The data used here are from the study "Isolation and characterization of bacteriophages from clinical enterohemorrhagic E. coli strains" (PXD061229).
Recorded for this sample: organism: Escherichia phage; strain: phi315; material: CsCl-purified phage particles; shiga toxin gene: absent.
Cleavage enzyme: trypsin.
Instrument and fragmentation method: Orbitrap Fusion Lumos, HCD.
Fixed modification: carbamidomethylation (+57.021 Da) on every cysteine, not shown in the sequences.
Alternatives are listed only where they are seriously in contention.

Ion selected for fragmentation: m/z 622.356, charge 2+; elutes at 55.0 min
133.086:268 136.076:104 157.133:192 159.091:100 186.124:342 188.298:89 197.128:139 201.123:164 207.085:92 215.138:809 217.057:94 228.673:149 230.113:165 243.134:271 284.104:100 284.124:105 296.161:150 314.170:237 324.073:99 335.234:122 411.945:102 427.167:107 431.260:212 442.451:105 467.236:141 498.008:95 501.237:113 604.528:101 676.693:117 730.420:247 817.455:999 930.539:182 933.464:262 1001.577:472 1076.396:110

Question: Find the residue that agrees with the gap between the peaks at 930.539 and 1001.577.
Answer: The observed gap, 71.038, agrees with the residue mass of alanine (A), 71.037.

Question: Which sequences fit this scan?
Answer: EIAISWINGLK
Certainty: almost certain

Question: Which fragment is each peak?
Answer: {"y7": 817.46, "a2": 215.14, "y9": 1001.58, "b2": 243.13, "y6": 730.42, "b3": 314.17, "y4": 431.26, "y8": 930.54, "int IS": 201.12, "b3-H2O": 296.16, "imm W": 159.09}

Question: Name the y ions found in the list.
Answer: y4, y6, y7, y8 and y9.

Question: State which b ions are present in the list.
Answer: b2 and b3.